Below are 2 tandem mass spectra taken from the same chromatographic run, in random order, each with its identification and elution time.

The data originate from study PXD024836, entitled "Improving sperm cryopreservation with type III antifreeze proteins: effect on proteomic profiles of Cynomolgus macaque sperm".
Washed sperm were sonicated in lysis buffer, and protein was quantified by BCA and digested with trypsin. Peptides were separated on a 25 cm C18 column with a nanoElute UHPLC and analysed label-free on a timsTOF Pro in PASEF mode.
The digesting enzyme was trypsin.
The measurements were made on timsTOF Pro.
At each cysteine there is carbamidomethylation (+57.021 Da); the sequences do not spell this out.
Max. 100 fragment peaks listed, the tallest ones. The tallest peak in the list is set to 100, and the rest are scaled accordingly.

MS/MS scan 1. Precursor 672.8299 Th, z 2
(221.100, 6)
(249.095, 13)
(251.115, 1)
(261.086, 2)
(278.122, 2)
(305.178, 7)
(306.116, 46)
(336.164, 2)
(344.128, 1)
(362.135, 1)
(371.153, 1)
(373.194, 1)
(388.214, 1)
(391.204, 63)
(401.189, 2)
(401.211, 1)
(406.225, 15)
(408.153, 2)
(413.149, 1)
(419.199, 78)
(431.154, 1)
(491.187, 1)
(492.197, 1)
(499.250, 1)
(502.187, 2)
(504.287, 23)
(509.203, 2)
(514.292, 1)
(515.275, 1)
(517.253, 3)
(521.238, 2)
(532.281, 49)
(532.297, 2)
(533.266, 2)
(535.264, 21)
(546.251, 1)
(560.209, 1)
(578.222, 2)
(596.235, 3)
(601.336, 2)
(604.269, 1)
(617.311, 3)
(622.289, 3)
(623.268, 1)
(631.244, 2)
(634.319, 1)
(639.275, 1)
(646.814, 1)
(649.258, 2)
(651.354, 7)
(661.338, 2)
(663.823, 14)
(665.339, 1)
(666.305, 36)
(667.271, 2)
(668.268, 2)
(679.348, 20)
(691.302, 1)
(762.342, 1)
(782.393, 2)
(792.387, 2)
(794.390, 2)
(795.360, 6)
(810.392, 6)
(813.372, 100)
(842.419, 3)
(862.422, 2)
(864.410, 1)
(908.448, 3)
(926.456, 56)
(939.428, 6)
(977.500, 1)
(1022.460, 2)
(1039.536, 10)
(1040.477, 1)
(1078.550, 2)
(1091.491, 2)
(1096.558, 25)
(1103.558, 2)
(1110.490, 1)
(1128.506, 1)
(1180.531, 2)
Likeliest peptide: [-18.0106]-EHGLIFMETSAK, highly likely
Annotation: 221.100: a2; 249.095: b2; 261.086: int ME; 278.122: a3; 305.178: y3; 306.116: b3; 362.135: int MET; 388.214: y4-18; 391.204: a4; 401.189: b4-18; 406.225: y4; 408.153: int FME; 419.199: b4; 504.287: a5; 509.203: int FMET; 517.253: y5-18; 521.238: int IFME; 532.281: b5; 535.264: y5; 617.311: y11^2; 651.354: a6; 661.338: b6-18; 663.823: precursor-18^2; 666.305: y6; 679.348: b6; 782.393: a7; 795.360: y7-18; 810.392: b7; 813.372: y7; 908.448: y8-18; 926.456: y8; 939.428: b8; 1022.460: b9-18; 1039.536: y9; 1040.477: b9; 1078.550: y10-18; 1096.558: y10; 1180.531: b11-18
Elution time: 27.7 minutes

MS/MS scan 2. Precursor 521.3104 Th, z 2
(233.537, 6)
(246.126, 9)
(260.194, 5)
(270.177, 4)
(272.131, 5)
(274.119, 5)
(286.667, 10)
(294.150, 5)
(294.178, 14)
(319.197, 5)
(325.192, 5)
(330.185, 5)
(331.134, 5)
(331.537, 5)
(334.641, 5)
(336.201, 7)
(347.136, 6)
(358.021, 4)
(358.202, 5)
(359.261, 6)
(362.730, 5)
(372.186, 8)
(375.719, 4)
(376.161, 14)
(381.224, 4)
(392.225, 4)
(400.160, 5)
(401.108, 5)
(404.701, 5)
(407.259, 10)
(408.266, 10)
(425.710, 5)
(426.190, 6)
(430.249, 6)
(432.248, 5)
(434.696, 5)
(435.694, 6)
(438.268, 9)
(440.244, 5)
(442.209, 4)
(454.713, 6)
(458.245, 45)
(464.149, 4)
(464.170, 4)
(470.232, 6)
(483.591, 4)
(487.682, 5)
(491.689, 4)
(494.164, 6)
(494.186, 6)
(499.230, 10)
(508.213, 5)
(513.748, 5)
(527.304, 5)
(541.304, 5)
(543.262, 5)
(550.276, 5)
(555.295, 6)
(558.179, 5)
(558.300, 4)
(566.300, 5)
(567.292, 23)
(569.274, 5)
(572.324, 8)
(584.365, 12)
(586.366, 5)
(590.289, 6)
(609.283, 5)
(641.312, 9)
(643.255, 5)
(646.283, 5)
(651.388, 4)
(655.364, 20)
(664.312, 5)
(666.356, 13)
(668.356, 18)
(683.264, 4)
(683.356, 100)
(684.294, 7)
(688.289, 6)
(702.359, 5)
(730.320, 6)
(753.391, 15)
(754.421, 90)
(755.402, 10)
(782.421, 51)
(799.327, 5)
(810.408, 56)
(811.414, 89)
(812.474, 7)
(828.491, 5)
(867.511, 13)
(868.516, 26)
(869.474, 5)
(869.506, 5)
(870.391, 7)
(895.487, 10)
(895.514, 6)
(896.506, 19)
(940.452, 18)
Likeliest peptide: GRPFPQVIK, almost certain
Annotation: 260.194: y2; 294.150: b3-17; 359.261: y3; 430.249: a4; 438.268: int PQVI; 458.245: b4; 470.232: int PFPQ; 527.304: a5; 555.295: b5; 584.365: y5; 655.364: a6; 683.356: b6; 782.421: b7; 828.491: y7; 867.511: a8; 895.514: b8
Elution time: 22.5 minutes